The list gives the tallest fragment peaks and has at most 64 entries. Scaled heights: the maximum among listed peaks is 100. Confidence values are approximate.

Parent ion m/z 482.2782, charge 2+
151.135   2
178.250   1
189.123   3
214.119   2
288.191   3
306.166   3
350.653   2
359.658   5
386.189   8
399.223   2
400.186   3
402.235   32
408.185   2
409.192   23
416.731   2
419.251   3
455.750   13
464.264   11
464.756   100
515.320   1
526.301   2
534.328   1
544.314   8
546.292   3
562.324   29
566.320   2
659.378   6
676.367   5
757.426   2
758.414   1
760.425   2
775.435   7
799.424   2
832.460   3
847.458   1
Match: FLSTINVGL
Reliability: very high
Other possibilities: none
PTMs: none
Error: -1.9 ppm
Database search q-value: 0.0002
Organism: Homo sapiens
Observed mass: 962.542 Da
Order not shown by the fragments: F1-T4
Fragment matches: 189.12 (y2) | 288.19 (y3) | 402.24 (y4) | 515.32 (y5) | 534.33 (a5) | 544.31 (b5-18) | 562.32 (b5) | 676.37 (b6) | 757.43 (b7-18) | 758.41 (b7-17) | 775.44 (b7) | 832.46 (b8)

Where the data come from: The biological source of the sample is Homo sapiens. Conditions of this sample: material: CD34-enriched hematopoietic progenitor cells from mobilized blood; clinical group: benign (no hematological malignancy); extract: HLA class I peptides (W6/32 immunoaffinity); method: nano-LC-MS/MS, Orbitrap Fusion Lumos, CID, positive. These are peptides measured without any protease digest. The data were collected using CID fragmentation.